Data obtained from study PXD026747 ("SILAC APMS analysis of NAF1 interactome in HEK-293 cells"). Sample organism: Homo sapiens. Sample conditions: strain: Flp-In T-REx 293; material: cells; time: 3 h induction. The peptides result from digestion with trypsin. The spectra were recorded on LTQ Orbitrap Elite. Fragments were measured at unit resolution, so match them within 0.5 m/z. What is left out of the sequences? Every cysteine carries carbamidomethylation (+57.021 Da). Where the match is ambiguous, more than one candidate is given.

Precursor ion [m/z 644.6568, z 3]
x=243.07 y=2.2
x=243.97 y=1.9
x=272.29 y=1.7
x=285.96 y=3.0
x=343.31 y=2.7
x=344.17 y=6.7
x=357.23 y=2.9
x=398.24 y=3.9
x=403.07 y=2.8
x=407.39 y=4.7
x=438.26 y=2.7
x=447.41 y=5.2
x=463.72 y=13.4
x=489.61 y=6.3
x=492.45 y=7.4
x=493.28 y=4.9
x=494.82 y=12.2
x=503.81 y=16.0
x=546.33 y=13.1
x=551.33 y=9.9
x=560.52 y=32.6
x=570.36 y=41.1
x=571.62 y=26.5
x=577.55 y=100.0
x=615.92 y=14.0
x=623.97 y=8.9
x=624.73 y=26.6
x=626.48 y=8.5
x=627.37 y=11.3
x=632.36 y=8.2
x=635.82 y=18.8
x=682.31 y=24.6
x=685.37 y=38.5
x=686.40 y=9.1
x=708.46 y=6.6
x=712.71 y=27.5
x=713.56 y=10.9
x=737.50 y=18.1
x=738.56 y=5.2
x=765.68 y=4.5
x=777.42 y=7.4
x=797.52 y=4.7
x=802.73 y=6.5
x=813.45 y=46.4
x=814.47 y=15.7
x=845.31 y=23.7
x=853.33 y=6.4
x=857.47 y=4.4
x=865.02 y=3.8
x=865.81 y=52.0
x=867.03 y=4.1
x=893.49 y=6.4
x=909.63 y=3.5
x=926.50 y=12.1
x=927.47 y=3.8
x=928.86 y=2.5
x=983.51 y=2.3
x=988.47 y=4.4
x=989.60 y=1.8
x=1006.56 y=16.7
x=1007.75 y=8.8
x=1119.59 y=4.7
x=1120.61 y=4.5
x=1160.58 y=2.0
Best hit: SDPNQHLTIIQDPEYR(+6.02) [very strong, 99%]
Chemical formula: C77[13C]6H128N24O29
Theoretical neutral mass: 1930.9480 Da
Mass error: +0.3 ppm
Intensity explained: 64%
Bonds covered: 8 of 15
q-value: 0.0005
Source protein: Glycogen debranching enzyme (AGL, P35573)
Taxon: Homo sapiens
Observed mass: 1930.949 Da
Ions assigned:
344.17	y2
570.36	y4
685.37	y5
343.31	y5^2+
813.45	y6
407.39	y6^2+
926.50	y7
463.72	y7^2+
627.37	y10^2+
865.81	y14^2+
577.55	y14^3+
893.49	b8
447.41	b8^2+
1006.56	b9
503.81	b9^2+
1119.59	b10
560.52	b10^2+
624.73	b11^2+
682.31	b12^2+
438.26	b8-18^2+
494.82	b9-18^2+
551.33	b10-18^2+
686.40	y5 isotope
814.47	y6 isotope
927.47	y7 isotope
1007.75	b9 isotope